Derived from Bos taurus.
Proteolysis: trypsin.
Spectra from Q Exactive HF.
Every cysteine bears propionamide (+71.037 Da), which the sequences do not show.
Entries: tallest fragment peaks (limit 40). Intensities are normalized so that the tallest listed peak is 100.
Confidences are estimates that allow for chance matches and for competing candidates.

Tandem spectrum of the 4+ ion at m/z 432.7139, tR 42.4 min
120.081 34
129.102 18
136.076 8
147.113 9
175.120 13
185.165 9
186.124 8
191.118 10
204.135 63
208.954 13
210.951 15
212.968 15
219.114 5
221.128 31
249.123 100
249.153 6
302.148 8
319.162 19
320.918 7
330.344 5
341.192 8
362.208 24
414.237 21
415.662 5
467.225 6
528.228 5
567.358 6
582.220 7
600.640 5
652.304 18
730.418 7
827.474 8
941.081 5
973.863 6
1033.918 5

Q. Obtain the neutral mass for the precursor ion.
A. Evaluating 4 × (m/z − 1.00728) gives 1726.826 Da.

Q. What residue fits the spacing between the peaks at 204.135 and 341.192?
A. The peaks are 137.057 apart, matching histidine (H) with residue mass 137.059.

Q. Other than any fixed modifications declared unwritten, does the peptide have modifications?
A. No.

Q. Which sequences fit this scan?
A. CQHDFQAPYLLHGK - 99%

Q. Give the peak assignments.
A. 204.135 y2+, 120.081 F immonium, 414.237 y7++, 129.102 y1-H2O+, 147.113 y1+, 341.192 y3+, 186.124 y2-H2O+, 136.076 Y immonium, 827.474 y7+, 730.418 y6+, 567.358 y5+, 415.662 b6++

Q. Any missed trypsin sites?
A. No.